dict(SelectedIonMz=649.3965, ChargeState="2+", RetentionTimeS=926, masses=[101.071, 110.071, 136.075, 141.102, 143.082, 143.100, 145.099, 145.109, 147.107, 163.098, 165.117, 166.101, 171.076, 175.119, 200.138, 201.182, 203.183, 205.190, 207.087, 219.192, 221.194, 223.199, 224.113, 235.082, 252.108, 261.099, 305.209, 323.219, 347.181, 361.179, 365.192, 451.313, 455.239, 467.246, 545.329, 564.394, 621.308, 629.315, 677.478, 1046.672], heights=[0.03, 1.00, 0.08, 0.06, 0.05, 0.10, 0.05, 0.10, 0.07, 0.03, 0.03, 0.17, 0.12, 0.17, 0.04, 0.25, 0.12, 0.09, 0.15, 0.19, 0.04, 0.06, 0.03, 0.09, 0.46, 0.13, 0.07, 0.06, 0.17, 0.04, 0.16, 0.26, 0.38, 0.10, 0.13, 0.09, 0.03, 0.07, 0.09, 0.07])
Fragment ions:
101.07  imm. Q
110.07  imm. H
224.11  a2
235.08  b2-NH3
252.11  b2
305.21  cleaved tag
347.18  b3-H2O
365.19  b3
451.31  y1
564.39  y2
621.31  b5
677.48  y3
1046.67  y6
Candidate sequences:
1. HNIQQLLK(+304.21)	55%
2. HNIQQILK(+304.21)	40%
The sequence fits with Ile and with Leu.
Measured neutral mass: 1296.778 Da

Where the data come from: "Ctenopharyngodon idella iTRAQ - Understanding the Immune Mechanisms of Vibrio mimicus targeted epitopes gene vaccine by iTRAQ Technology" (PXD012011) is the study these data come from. The analysed material came from Ctenopharyngodon idella. The peptides come from proteins digested with trypsin. Measurements were performed with Q Exactive as the instrument.